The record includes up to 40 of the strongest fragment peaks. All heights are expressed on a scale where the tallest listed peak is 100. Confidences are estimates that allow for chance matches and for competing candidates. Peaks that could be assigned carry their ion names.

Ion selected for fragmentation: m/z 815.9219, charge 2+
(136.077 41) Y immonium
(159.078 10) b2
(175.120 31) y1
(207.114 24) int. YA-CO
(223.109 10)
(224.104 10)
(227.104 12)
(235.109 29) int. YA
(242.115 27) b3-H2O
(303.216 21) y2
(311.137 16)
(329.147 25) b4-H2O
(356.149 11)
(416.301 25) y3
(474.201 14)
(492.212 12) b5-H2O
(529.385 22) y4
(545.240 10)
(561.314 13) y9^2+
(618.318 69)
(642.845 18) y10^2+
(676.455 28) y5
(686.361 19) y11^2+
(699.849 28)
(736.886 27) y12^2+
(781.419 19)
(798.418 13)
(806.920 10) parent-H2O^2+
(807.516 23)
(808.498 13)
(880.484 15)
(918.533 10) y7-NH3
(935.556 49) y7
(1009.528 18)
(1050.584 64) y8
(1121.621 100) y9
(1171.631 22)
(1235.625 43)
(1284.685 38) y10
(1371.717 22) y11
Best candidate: GTTSYADQMFLLKR
Confidence: near certain, 99%
Elemental formula: C72H115N19O22S
Calculated monoisotopic mass: 1629.8185 Da
Share of listed intensity explained: 66%
Bond coverage: 11 of 13
From protein: Short transient receptor potential channel 4-associated protein (TRPC4AP, Q8TEL6)
Residues: 545-558
Taxon: Homo sapiens
Stretches of unproven order: G1-T2, Q8-M9

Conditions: The sample under study is from Homo sapiens. The digestion used trypsin. Tandem mass spectra were obtained by HCD.